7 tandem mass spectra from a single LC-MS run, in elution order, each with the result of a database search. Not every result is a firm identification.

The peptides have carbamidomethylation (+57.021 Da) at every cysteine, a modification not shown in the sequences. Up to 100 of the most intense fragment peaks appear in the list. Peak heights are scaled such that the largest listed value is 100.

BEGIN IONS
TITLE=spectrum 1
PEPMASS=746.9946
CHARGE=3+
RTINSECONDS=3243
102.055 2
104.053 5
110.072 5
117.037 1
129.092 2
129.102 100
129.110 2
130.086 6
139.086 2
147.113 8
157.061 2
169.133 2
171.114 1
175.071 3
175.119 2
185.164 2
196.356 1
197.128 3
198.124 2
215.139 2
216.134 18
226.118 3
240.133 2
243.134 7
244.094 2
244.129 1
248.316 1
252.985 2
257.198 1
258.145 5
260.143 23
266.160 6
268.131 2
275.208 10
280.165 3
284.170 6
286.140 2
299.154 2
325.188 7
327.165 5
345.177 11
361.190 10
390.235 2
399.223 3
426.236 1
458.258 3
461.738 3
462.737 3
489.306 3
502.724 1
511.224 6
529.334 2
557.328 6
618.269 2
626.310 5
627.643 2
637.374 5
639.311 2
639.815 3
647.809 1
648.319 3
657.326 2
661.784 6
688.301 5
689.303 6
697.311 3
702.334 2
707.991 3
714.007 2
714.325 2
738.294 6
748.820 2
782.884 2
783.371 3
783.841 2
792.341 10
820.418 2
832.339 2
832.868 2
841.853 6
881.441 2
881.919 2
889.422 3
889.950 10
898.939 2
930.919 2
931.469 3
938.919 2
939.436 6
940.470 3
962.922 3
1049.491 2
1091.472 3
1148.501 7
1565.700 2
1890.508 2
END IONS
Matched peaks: {"147.113": "y(1) +K", "275.208": "y(2) +K", "390.235": "y(3) +D", "489.306": "y(4) +V", "216.134": "b(2) +SK", "345.177": "b(3) +E", "458.258": "b(4) +L", "557.328": "b(5) +V", "129.102": "y(1)-H2O", "130.086": "y(1)-NH3", "257.198": "y(2)-H2O", "889.422": "y(8)-H3PO4", "502.724": "y(9)-H3PO4++", "1148.501": "y(11)-H3PO4", "618.269": "y(12)-H3PO4++", "661.784": "y(13)-H3PO4++", "748.820": "y(15)-H3PO4++", "792.341": "y(16)-H3PO4++", "198.124": "b(2)-H2O", "327.165": "b(3)-H2O", "529.334": "a(5)", "714.007": "prec-H3PO4+++", "102.055": "immonium E"}
Proposed sequence: SKELVSSSSSGSDS(ph)DSEVDKK with an M+1 precursor
Confidence: 70%
Runners-up: SKELVSSSSSGS(ph)DSDSEVDKK with an M+1 precursor - 15%; SKELVSSSSSGSDSDS(ph)EVDKK with an M+1 precursor - 10%
Same sequence; the site is what is uncertain.

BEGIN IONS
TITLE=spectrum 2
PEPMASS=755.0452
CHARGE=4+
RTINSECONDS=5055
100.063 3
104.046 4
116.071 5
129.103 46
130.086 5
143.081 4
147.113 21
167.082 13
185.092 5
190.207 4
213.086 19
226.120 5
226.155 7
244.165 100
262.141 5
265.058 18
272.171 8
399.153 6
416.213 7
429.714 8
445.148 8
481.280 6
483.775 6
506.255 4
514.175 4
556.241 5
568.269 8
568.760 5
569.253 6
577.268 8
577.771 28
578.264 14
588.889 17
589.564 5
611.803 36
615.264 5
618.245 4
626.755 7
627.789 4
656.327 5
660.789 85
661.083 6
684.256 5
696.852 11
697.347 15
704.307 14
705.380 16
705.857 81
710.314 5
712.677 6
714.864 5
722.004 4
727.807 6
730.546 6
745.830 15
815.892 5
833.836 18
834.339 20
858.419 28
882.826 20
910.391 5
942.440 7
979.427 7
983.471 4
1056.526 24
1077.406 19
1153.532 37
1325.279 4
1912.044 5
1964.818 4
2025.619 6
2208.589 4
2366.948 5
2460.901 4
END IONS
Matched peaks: {"147.113": "y(1) +K", "262.141": "y(2) +D", "704.307": "y(6)", "882.826": "y(16)++", "588.889": "y(16)+++", "129.103": "b(2)++ +KK", "569.253": "b(10)++", "626.755": "b(11)++ +D", "618.245": "b(17)+++", "130.086": "y(1)-NH3", "910.391": "y(8)-H3PO4", "1153.532": "y(11)-H3PO4", "577.268": "y(11)-H3PO4++", "727.807": "y(14)-H3PO4++", "833.836": "y(16)-H3PO4++", "942.440": "b(9)-H3PO4", "577.771": "b(11)-H3PO4++", "834.339": "b(16)-H3PO4++", "399.153": "DPDA internal", "514.175": "PDADD internal"}
Proposed sequence: KKGLNGCDS(ph)PDPDADDSVGHS(ph)PESEDK with an M+1 precursor
Confidence: 80%
Runners-up: KKGLNGCDS(ph)PDPDADDS(ph)VGHSPESEDK with an M+1 precursor - 10%
Same sequence; the site is what is uncertain.

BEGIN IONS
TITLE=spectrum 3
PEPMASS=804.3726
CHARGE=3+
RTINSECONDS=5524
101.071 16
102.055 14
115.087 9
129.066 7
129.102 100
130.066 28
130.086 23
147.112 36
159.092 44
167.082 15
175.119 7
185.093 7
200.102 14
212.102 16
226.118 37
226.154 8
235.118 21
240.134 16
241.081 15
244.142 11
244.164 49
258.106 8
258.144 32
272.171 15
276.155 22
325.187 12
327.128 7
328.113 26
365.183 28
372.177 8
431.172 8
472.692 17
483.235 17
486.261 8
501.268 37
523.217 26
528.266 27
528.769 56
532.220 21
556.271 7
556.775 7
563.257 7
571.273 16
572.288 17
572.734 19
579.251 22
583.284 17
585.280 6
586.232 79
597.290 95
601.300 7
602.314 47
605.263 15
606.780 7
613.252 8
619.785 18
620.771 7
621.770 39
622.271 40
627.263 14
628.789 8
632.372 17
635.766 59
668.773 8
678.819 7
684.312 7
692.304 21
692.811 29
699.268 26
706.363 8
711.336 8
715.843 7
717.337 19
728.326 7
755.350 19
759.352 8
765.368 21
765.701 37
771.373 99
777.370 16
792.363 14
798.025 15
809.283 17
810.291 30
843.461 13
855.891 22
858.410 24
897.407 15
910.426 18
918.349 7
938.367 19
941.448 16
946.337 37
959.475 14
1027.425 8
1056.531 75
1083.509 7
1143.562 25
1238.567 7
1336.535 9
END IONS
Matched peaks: {"147.112": "y(1) +K", "276.155": "y(2) +E", "501.268": "y(4) +PQ", "602.314": "y(5) +T", "717.337": "y(6) +D", "959.475": "y(8) +NK", "1056.531": "y(9) +P", "528.769": "y(9)++", "1143.562": "y(10) +S", "572.288": "y(10)++", "715.843": "y(12)++ +TW", "858.410": "y(15)++ +PST", "244.142": "b(2) +SR", "528.266": "b(4) +FH", "129.102": "y(1)-H2O", "130.086": "y(1)-NH3", "258.144": "y(2)-H2O", "130.066": "y(2)-NH3++", "585.280": "y(5)-NH3", "597.290": "b(5)-H3PO4", "431.172": "b(7)-H2O++", "532.220": "b(9)-H2O++", "1336.535": "b(11)-H2O", "628.789": "b(11)-H3PO4++", "668.773": "b(11)-H2O++", "855.891": "b(15)-H3PO4++", "1083.509": "b(19)-H3PO4++", "771.373": "prec-H3PO4+++", "798.025": "prec-H2O+++", "556.271": "PNKDT internal", "101.071": "immonium Q", "102.055": "immonium E", "159.092": "immonium W"}
Proposed sequence: SRFHS(ph)PSTTWSPNKDTPQEK with an M+1 precursor
Confidence: 90%
Matched intensity: 45% | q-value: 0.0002

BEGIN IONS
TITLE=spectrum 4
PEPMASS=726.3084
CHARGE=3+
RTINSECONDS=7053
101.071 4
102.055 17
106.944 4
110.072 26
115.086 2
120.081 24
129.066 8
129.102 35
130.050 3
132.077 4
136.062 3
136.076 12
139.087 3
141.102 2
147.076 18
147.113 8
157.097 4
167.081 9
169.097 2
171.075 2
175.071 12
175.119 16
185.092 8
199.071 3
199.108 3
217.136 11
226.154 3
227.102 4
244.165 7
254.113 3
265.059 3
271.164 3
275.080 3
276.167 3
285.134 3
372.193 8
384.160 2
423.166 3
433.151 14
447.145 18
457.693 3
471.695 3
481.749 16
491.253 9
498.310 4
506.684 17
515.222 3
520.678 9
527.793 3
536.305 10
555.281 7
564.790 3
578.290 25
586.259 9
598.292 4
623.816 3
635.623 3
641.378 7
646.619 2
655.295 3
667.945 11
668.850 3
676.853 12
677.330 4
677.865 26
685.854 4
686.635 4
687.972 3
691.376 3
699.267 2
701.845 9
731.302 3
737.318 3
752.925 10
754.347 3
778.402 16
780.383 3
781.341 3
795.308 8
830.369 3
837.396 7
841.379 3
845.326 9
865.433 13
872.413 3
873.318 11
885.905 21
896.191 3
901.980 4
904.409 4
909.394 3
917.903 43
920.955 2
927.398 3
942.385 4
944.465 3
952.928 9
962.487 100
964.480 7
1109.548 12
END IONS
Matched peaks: {"175.119": "y(1) +R", "276.167": "y(2) +T", "491.253": "y(4) +SQ", "578.290": "y(5) +S", "691.376": "y(6) +I", "778.402": "y(7) +S", "865.433": "y(8) +S", "962.487": "y(9) +P", "481.749": "y(9)++", "1109.548": "y(10) +F", "555.281": "y(10)++", "623.816": "y(11)++ +H", "754.347": "y(13)++ +NM(ox)", "667.945": "y(17)+++", "175.071": "b(2) +SS", "944.465": "y(9)-H2O", "254.113": "b(3)-H2O", "147.076": "a(2)", "101.071": "immonium Q", "102.055": "immonium E", "110.072": "immonium H", "120.081": "immonium F"}
Proposed sequence: SSPS(ph)TENM(ox)HFPSSISSQTR with an M+1 precursor
Confidence: 40%
Runners-up: SSPST(ph)ENM(ox)HFPSSISSQTR with an M+1 precursor - 30%; SS(ph)PSTENM(ox)HFPSSISSQTR with an M+1 precursor - 20%
Same sequence; the site is what is uncertain.

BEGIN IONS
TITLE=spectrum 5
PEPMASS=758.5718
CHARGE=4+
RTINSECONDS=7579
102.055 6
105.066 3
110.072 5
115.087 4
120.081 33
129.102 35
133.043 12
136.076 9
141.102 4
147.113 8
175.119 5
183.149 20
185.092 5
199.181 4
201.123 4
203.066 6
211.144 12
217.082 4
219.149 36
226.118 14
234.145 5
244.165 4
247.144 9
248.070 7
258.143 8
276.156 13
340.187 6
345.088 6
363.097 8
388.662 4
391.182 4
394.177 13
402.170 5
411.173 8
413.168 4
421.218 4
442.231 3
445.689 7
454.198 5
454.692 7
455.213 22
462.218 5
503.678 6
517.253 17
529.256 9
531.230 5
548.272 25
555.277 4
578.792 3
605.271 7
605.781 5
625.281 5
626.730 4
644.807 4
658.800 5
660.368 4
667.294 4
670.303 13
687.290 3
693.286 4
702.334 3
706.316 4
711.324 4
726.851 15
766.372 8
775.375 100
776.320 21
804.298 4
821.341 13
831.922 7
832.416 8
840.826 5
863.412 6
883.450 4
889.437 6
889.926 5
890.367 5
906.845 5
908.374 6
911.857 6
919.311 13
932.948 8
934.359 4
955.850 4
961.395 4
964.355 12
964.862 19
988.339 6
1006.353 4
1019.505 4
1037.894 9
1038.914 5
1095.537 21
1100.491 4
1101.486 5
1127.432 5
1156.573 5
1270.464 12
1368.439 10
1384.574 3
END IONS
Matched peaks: {"147.113": "y(1) +K", "234.145": "y(2) +S", "394.177": "y(3) +C", "531.230": "y(4) +H", "883.450": "y(7) +RPV", "442.231": "y(7)++", "1095.537": "y(9) +PD", "548.272": "y(9)++", "605.781": "y(10)++ +D", "670.303": "y(11)++ +E", "726.851": "y(12)++ +L", "775.375": "y(13)++ +P", "517.253": "y(13)+++", "831.922": "y(14)++ +I", "889.437": "y(15)++ +D", "932.948": "y(16)++ +S", "421.218": "b(3) +RTY", "804.298": "b(6) +S(ph)DT", "919.311": "b(7) +D", "1006.353": "b(8) +S", "503.678": "b(8)++", "1368.439": "b(11) +CSD", "129.102": "y(1)-H2O", "766.372": "y(13)-H2O++", "605.271": "b(5)-H3PO4", "706.316": "b(6)-H3PO4", "821.341": "b(7)-H3PO4", "411.173": "b(7)-H3PO4++", "908.374": "b(8)-H3PO4", "988.339": "b(8)-H2O", "454.692": "b(8)-H3PO4++", "1270.464": "b(11)-H3PO4", "183.149": "IP-CO internal", "203.066": "DS internal", "211.144": "IP internal", "217.082": "DT internal", "248.070": "SC internal", "340.187": "PLE internal", "345.088": "DSC-H2O internal", "363.097": "DSC internal", "455.213": "PLED internal", "667.294": "PLEDPD internal", "102.055": "immonium E", "110.072": "immonium H", "133.043": "immonium C(cam)", "136.076": "immonium Y", "832.416": "y(14)++ iso1"}
Proposed sequence: RTYS(ph)DTDSCSDIPLEDPDRPVHCSK with an M+1 precursor
Confidence: 85%
Runners-up: RTYSDT(ph)DSCSDIPLEDPDRPVHCSK with an M+1 precursor - 5%; RT(ph)YSDTDSCSDIPLEDPDRPVHCSK with an M+1 precursor - 5%
Same sequence; the site is what is uncertain.
Matched intensity: 59% | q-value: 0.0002

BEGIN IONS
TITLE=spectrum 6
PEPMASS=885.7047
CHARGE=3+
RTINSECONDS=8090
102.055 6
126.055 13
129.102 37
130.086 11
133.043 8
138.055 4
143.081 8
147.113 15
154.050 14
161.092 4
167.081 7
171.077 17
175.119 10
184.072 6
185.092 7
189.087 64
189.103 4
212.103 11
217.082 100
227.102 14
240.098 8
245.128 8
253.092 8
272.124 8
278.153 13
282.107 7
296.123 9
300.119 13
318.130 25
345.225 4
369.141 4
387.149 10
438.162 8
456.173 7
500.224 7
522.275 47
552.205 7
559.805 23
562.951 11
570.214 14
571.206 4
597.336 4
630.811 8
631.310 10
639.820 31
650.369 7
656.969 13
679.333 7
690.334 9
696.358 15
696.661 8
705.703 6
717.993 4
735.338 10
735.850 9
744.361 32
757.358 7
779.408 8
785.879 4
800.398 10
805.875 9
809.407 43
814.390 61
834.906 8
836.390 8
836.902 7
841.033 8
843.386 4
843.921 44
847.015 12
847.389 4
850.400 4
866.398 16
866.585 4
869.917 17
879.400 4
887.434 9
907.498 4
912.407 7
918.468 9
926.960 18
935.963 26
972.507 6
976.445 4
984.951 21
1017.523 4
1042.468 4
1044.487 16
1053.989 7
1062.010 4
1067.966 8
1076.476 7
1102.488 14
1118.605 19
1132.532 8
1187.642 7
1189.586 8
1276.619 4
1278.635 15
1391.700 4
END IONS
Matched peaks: {"147.113": "y(1) +K", "278.153": "y(2) +M", "522.275": "y(4) +PF", "650.369": "y(5) +K", "779.408": "y(6) +E", "907.498": "y(7) +K", "1118.605": "y(9) +PN", "559.805": "y(9)++", "1278.635": "y(10) +C", "639.820": "y(10)++", "696.358": "y(11)++ +I", "809.407": "y(13)++ +PE", "984.951": "y(16)++ +PSS(ph)", "217.082": "b(2) +SE", "318.130": "b(3) +T", "129.102": "y(1)-H2O", "130.086": "y(1)-NH3", "630.811": "y(10)-H2O++", "631.310": "y(10)-NH3++", "800.398": "y(13)-H2O++", "843.921": "y(14)-H3PO4++", "887.434": "y(15)-H3PO4++", "935.963": "y(16)-H3PO4++", "976.445": "y(16)-NH3++", "1076.476": "y(18)-H3PO4++", "300.119": "b(3)-H2O", "387.149": "b(4)-H2O", "189.087": "a(2)", "167.081": "PS-H2O internal", "185.092": "PS internal", "212.103": "NP internal", "227.102": "PE internal", "245.128": "PF internal", "597.336": "PNKEK internal", "102.055": "immonium E", "133.043": "immonium C(cam)"}
Proposed sequence: SETSS(ph)NPSS(ph)PEICPNKEKPFMK with an M+1 precursor
Confidence: 75%
Runners-up: SETS(ph)SNPSS(ph)PEICPNKEKPFMK with an M+1 precursor - 20%
Same sequence; the site is what is uncertain.

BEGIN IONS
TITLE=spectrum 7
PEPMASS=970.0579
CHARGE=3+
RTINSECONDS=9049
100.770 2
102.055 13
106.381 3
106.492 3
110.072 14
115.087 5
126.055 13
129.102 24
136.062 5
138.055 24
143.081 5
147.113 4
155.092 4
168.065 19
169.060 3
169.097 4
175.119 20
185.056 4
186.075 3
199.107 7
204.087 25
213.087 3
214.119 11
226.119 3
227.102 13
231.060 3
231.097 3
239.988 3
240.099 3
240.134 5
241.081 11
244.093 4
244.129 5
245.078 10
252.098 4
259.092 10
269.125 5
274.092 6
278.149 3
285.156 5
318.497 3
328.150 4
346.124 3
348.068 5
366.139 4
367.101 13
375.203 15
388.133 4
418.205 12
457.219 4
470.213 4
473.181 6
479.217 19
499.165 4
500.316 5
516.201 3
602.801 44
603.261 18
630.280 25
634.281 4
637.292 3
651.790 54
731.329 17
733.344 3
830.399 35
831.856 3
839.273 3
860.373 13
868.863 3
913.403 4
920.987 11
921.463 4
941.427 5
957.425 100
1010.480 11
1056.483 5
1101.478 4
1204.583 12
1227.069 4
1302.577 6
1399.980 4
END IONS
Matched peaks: {"175.119": "y(1) +R", "418.205": "y(3) +NE", "630.280": "y(5) +PD", "731.329": "y(6) +T", "860.373": "y(7) +E", "957.425": "y(8) +P", "479.217": "y(8)++", "367.101": "b(3) +ANT(ph)", "516.201": "y(4)-NH3", "470.213": "y(8)-H2O++", "169.060": "b(2)-NH3", "269.125": "b(3)-H3PO4", "328.150": "PET internal", "346.124": "TED internal", "102.055": "immonium E"}
Proposed sequence: ANT(ph)PDSDITEKTEDS(ph)SVPETPDNER with an M+1 precursor
Confidence: 35%
Runners-up: ANT(ph)PDSDITEKTEDSS(ph)VPETPDNER with an M+1 precursor - 25%; ANT(ph)PDSDITEKT(ph)EDSSVPETPDNER with an M+1 precursor - 10%; ANT(ph)PDS(ph)DITEKTEDSSVPETPDNER with an M+1 precursor - 10%
Same sequence; the site is what is uncertain.

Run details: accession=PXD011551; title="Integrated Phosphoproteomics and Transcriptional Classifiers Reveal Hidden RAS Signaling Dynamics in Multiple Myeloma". The analysed material came from Homo sapiens. Sample conditions: health: multiple myeloma; strain: AMO-1; extract: phosphopeptide enrichment (Fe3+-IMAC). The proteins were cleaved with trypsin. The peptide ions were fragmented by HCD; the mass spectrometer was Q Exactive Plus.